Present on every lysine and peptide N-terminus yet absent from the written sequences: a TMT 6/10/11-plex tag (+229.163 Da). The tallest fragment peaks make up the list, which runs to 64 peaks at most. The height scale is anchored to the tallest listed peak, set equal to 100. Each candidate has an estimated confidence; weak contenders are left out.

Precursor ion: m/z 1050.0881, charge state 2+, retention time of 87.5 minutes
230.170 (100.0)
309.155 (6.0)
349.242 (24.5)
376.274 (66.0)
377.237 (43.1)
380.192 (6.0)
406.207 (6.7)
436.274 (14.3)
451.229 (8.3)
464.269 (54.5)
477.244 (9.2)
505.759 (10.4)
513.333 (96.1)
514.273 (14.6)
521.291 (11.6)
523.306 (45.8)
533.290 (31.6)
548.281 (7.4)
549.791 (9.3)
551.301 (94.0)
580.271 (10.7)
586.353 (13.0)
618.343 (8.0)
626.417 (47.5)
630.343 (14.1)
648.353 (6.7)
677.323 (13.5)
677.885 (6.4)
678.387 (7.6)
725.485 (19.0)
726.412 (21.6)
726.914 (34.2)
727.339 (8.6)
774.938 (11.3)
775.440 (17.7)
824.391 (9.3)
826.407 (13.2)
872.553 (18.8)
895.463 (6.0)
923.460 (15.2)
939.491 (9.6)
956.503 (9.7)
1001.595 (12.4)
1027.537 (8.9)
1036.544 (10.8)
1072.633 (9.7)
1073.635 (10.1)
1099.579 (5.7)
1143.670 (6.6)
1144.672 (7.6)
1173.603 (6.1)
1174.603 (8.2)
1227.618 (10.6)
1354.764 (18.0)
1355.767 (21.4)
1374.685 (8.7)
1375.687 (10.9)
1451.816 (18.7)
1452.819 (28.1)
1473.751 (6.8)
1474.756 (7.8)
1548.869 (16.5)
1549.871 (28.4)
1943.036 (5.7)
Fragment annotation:
230.170 cleaved tag
309.155 int PPN
349.242 a1
376.274 y1
377.237 b1
380.192 int PPNA
406.207 int PPPN
436.274 a2
451.229 int PPNAA
464.269 b2
477.244 int PPPNA
513.333 y2
523.306 a3
533.290 b3-H2O
548.281 int PPPNAA
551.301 b3
580.271 int PPNAAE
626.417 y3
630.343 b4-H2O
648.353 b4
677.885 y10++
678.387 y10++ isotope
725.485 y4
726.412 y11++
726.914 y11++ isotope
774.938 y12++
775.440 y12++ isotope
872.553 y5
956.503 b7
1001.595 y6
1027.537 b8
1072.633 y7
1073.635 y7 isotope
1143.670 y8
1144.672 y8 isotope
1227.618 b10
1354.764 y10
1355.767 y10 isotope
1374.685 b11
1375.687 b11 isotope
1451.816 y11
1452.819 y11 isotope
1473.751 b12
1474.756 b12 isotope
1548.869 y12
1549.871 y12 isotope
Likeliest peptide: FSSPPPNAAEFVIHK (confidence 0.99)
Precursor error: -0.0 ppm; Intensity explained: 86%; Protein: 2-oxoglutarate dehydrogenase, mitochondrial (Ogdh1, A8JNU6); Position in protein: 612-626; Observed mass: 2098.162 Da; Order not shown by the fragments: P6-N7

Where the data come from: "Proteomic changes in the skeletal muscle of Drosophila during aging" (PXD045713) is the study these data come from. The analysed material came from Drosophila melanogaster. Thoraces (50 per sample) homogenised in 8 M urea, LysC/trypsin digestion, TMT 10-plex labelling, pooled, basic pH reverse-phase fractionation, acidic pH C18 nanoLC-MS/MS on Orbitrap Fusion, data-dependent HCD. Experimental condition: run type: fraction series; strain: w1118; material: thorax (skeletal muscle), male; mixed conditions: age 1 week and 8 weeks; fraction: 2. The digestion used trypsin. The peptide ions were fragmented by HCD; the mass spectrometer was Orbitrap Fusion.